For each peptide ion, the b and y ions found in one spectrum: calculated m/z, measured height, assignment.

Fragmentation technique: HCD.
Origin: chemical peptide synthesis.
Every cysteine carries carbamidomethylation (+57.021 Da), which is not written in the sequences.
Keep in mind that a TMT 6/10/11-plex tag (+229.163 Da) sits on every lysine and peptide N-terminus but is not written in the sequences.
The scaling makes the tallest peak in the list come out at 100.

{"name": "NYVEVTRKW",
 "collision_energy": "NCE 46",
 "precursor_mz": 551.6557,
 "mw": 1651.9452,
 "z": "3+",
 "data": {"205.097": [2, "y_1"], "344.213": [70, "b_1"], "359.732": [2, "y_3 2+"], "459.790": [8, "y_5 2+"], "507.276": [100, "b_2"], "524.311": [3, "y_6 2+"], "546.306": [6, "b_7 2+"], "562.355": [30, "y_2"], "606.345": [51, "b_3"], "655.377": [17, "y_8 2+"], "735.387": [68, "b_4"], "819.504": [2, "y_4"], "834.456": [13, "b_5"], "918.572": [2, "y_5"], "935.504": [7, "b_6"], "1047.615": [7, "y_6"], "1091.605": [4, "b_7"], "1146.683": [5, "y_7"], "1309.747": [3, "y_8"]}}

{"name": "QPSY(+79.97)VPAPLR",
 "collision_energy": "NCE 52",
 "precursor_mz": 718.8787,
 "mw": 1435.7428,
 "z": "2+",
 "data": {"175.119": [100, "y_1"], "288.203": [6, "y_2"], "358.229": [92, "b_1"], "385.256": [32, "y_3"], "455.282": [3, "b_2"], "456.293": [8, "y_4"], "542.314": [23, "b_3"], "553.346": [33, "y_5"], "652.414": [4, "y_6"], "785.343": [14, "b_4"], "884.412": [4, "b_5"], "1079.529": [3, "y_9"]}}

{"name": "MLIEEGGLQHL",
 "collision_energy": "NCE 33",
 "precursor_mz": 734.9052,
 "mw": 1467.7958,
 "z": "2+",
 "data": {"269.161": [100, "y_2"], "361.211": [12, "b_1"], "397.219": [8, "y_3"], "474.295": [15, "b_2"], "510.303": [2, "y_4"], "567.325": [2, "y_5"], "587.379": [18, "b_3"], "624.346": [7, "y_6"], "669.358": [35, "b_10 2+"], "716.421": [20, "b_4"], "753.389": [4, "y_7"], "845.464": [18, "b_5"], "882.432": [3, "y_8"], "902.485": [9, "b_6"], "959.507": [46, "b_7"], "995.516": [3, "y_9"], "1072.591": [37, "b_8"], "1108.600": [2, "y_10"], "1200.650": [59, "b_9"]}}

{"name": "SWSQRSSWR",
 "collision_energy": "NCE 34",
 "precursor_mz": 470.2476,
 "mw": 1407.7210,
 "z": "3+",
 "data": {"175.119": [100, "y_1"], "224.619": [1, "y_3 2+"], "268.135": [7, "y_4 2+"], "317.202": [28, "b_1"], "346.185": [8, "y_5 2+"], "361.198": [15, "y_2"], "410.215": [11, "y_6 2+"], "437.740": [40, "b_5 2+"], "448.230": [29, "y_3"], "453.731": [9, "y_7 2+"], "481.256": [11, "b_6 2+"], "503.282": [43, "b_2"], "524.772": [54, "b_7 2+"], "535.262": [75, "y_4"], "546.770": [15, "y_8 2+"], "590.314": [40, "b_3"], "617.812": [49, "b_8 2+"], "718.372": [7, "b_4"], "1048.537": [2, "b_7"]}}

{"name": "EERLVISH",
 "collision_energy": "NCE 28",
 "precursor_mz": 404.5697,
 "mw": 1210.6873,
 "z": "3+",
 "data": {"156.077": [87, "y_1"], "243.109": [15, "y_2"], "322.682": [15, "b_3 2+"], "356.193": [6, "y_3"], "359.213": [15, "b_1"], "362.727": [3, "y_6 2+"], "379.224": [6, "b_4 2+"], "427.248": [12, "y_7 2+"], "428.758": [33, "b_5 2+"], "455.261": [4, "y_4"], "485.300": [34, "b_6 2+"], "488.255": [7, "b_2"], "528.816": [100, "b_7 2+"], "568.345": [3, "y_5"], "856.509": [3, "b_5"]}}

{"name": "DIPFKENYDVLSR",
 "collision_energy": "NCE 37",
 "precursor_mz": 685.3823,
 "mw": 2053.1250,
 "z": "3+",
 "data": {"175.119": [36, "y_1"], "262.151": [7, "y_2"], "345.197": [85, "b_1"], "375.235": [6, "y_3"], "458.281": [44, "b_2"], "474.303": [72, "y_4"], "530.334": [19, "b_5 2+"], "555.334": [4, "b_3"], "589.330": [6, "y_5"], "594.855": [15, "b_6 2+"], "651.877": [17, "b_7 2+"], "676.872": [6, "y_9 2+"], "702.402": [6, "b_4"], "733.408": [7, "b_8 2+"], "750.406": [3, "y_10 2+"], "752.394": [6, "y_6"], "790.922": [100, "b_9 2+"], "798.933": [51, "y_11 2+"], "840.456": [18, "b_10 2+"], "855.475": [28, "y_12 2+"], "866.437": [12, "y_7"], "896.998": [6, "b_11 2+"], "940.514": [11, "b_12 2+"], "995.479": [8, "y_8"], "1352.737": [2, "y_9"], "1499.806": [1, "y_10"], "1596.858": [1, "y_11"]}}

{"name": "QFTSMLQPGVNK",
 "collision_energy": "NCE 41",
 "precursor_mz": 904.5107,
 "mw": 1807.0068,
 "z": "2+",
 "data": {"358.229": [100, "b_1"], "376.276": [37, "y_1"], "490.319": [37, "y_2"], "505.297": [43, "b_2"], "589.387": [8, "y_3"], "606.345": [42, "b_3"], "646.409": [13, "y_4"], "693.377": [74, "b_4"], "743.461": [80, "y_5"], "824.417": [54, "b_5"], "871.520": [3, "y_6"], "937.501": [27, "b_6"], "984.604": [3, "y_7"], "1065.560": [12, "b_7"], "1115.644": [1, "y_8"]}}

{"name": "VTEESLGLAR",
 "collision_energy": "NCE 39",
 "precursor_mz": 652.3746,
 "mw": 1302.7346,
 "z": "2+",
 "data": {"175.119": [100, "y_1"], "246.156": [12, "y_2"], "329.239": [58, "b_1"], "359.240": [3, "y_3"], "416.262": [16, "y_4"], "430.286": [19, "b_2"], "529.346": [12, "y_5"], "559.329": [26, "b_3"], "616.378": [46, "y_6"], "688.371": [43, "b_4"], "745.420": [31, "y_7"], "775.404": [60, "b_5"], "874.463": [18, "y_8"], "888.488": [21, "b_6"], "945.509": [89, "b_7"], "975.511": [66, "y_9"], "1058.593": [18, "b_8"], "1129.630": [21, "b_9"]}}

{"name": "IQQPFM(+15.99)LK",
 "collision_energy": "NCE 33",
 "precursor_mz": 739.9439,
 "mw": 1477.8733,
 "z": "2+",
 "data": {"343.254": [100, "b_1"], "376.276": [53, "y_1"], "440.762": [6, "y_5 2+"], "471.313": [75, "b_2"], "489.360": [25, "y_2"], "599.371": [84, "b_3"], "636.395": [4, "y_3"], "696.424": [3, "b_4"], "783.464": [2, "y_4"], "843.493": [6, "b_5"], "880.516": [18, "y_5"], "990.528": [3, "b_6"], "1008.575": [3, "y_6"], "1103.612": [2, "b_7"], "1136.634": [6, "y_7"]}}

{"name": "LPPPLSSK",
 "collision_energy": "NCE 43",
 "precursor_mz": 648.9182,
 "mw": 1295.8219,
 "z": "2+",
 "data": {"343.254": [93, "b_1"], "376.276": [23, "y_1"], "380.742": [33, "y_5 2+"], "429.268": [100, "y_6 2+"], "440.307": [11, "b_2"], "463.308": [35, "y_2"], "477.795": [9, "y_7 2+"], "550.340": [84, "y_3"], "663.424": [30, "y_4"], "760.477": [85, "y_5"], "857.529": [65, "y_6"], "954.582": [34, "y_7"]}}